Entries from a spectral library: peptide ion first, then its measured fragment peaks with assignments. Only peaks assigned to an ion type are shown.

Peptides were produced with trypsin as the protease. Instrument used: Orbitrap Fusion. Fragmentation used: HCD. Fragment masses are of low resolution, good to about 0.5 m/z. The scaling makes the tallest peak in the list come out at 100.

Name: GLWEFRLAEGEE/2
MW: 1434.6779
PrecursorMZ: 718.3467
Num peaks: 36
143.1 33 a2
148.0 50 y1
159.1 100 W immonium
259.1 21 y2-H2O
316.1 23 y3-H2O
334.1 8 y3
357.2 11 b3
458.2 6 a4
463.0 8 y4
486.3 7 b4
516.1 3 y5-H2O
647.3 3 y6
789.3 16 b6
790.3 6 b6 isotope
803.3 32 y7
804.3 9 y7 isotope
874.4 6 a7
902.5 12 b7
932.4 25 y8-H2O
950.4 45 y8
951.4 17 y8 isotope
973.5 27 b8
974.4 14 b8 isotope
1061.4 10 y9-H2O
1074.5 10 a9
1079.4 48 y9
1080.4 22 y9 isotope
1102.5 43 b9
1103.4 19 b9 isotope
1159.5 19 b10
1160.5 12 b10 isotope
1260.6 6 a11
1265.5 26 y10
1266.5 15 y10 isotope
1288.5 18 b11
1289.6 15 b11 isotope
Est. probability: 99%

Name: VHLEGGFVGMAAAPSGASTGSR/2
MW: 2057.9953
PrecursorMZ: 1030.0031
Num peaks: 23
175.1 20 y1
209.2 19 a2
237.1 100 b2
350.2 40 b3
479.2 22 b4
740.3 31 b7
819.3 72 y9
820.4 28 y9 isotope
839.5 35 b8
855.6 28 y19++
961.4 23 y11
980.6 27 y21++
1032.4 35 y12
1163.6 16 y13
1169.5 19 b12
1220.5 50 y14
1221.5 40 y14 isotope
1240.6 25 b13
1241.6 23 b13 isotope
1319.6 35 y15
1466.7 18 y16
1709.8 16 y19
1710.7 15 y19 isotope
Est. probability: 99%